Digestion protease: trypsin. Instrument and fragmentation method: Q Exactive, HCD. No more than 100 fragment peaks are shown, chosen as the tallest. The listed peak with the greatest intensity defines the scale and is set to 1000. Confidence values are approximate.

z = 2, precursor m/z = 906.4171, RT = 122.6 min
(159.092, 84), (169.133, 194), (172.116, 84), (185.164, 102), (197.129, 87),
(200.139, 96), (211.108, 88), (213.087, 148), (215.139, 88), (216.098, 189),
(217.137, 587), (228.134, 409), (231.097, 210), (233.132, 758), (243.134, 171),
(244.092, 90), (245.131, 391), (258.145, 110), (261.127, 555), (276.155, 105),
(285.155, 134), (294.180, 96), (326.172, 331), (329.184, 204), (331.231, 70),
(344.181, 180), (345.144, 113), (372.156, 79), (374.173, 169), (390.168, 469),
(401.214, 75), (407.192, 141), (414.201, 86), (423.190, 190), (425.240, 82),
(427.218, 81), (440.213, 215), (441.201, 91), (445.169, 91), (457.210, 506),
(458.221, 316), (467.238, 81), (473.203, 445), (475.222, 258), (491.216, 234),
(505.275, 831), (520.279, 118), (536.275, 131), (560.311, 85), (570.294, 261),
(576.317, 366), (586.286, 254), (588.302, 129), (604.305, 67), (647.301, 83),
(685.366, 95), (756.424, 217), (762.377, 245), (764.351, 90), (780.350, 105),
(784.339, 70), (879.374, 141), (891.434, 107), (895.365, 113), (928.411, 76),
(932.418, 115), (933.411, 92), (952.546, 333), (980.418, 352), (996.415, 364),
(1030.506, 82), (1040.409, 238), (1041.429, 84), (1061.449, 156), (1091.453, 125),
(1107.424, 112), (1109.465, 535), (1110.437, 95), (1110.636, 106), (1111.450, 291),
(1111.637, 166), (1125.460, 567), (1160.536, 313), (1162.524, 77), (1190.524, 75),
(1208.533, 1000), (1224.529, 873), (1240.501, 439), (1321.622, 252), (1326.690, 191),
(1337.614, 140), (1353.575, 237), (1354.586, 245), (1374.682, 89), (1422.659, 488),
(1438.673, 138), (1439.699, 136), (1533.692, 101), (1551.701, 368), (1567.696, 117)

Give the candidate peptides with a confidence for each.
M[+15.9949]IETIVETDDELMEK (confidence 0.98)

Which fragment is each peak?
1208.533 -> y10 | 233.132 -> a2 | 261.127 -> b2 | 1109.465 -> y9 | 1422.659 -> y12 | 390.168 -> b3 | 473.203 -> b4-H2O | 1551.701 -> y13 | 980.418 -> y8 | 326.172 -> b3-CH4SO | 586.286 -> b5-H2O | 1321.622 -> y11 | 491.216 -> b4 | 344.181 -> internal-IET | 374.173 -> internal-ELM | 879.374 -> y7 | 407.192 -> y3 | 1091.453 -> y9-H2O | 520.279 -> y4 | 258.145 -> y2-H2O | 276.155 -> y2 | 1533.692 -> y13-H2O | 685.366 -> b6-H2O | 764.351 -> y6 | 197.129 -> b2-CH4SO | 427.218 -> b4-CH4SO | 372.156 -> b3-H2O | 1190.524 -> y10-H2O | 604.305 -> b5

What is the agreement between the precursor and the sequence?
The theoretical value, m/z 906.4181, yields a relative error of -1.1 ppm.

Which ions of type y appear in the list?
y2, y3, y4, y6, y7, y8, y9, y10, y11, y12 and y13.